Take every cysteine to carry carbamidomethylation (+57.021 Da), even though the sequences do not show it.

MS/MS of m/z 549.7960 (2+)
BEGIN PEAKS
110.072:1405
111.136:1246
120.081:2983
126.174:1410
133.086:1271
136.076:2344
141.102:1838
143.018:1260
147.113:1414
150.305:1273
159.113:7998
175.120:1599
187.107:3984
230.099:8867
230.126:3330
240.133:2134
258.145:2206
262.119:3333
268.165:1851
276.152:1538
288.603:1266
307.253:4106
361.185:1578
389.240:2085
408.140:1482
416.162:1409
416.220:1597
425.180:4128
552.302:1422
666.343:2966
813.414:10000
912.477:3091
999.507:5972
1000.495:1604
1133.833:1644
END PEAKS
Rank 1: VSVFNYLEK
Posterior probability: 0.99
Mods: none
Formula: C52H79N11O15
Theoretical neutral mass: 1097.5757 Da
Error: +1.6 ppm
Share of listed intensity explained: 60%
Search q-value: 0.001
Measured neutral mass: 1097.577 Da
Order not fixed by the main ion series: none
Fragment annotation: 120.081 -> immonium F; 136.076 -> immonium Y; 147.113 -> y1; 159.113 -> a2; 187.107 -> b2; 258.145 -> y2-H2O; 262.119 -> FN internal; 268.165 -> b3-H2O; 276.152 -> y2; 361.185 -> VFN internal; 389.240 -> y3; 425.180 -> FNY internal; 552.302 -> y4; 666.343 -> y5; 813.414 -> y6; 912.477 -> y7; 999.507 -> y8

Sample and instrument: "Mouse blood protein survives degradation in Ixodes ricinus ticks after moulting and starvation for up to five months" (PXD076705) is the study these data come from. The sample comes from Ixodes ricinus. The study asks whether mouse blood proteins taken up by Ixodes ricinus larvae persist through moulting into nymphs and during later starvation, which is relevant to alpha-Gal sensitisation by ticks. Larvae were fed on mice and moulted into nymphs, and pooled nymphs were analysed at 0, 10 and 20 weeks of starvation. Unfed larvae served as the negative control. Sample details: material: whole tick protein extract (pooled ticks). Protein digestion was performed with trypsin. Note that the data were acquired on Q Exactive HF with HCD fragmentation.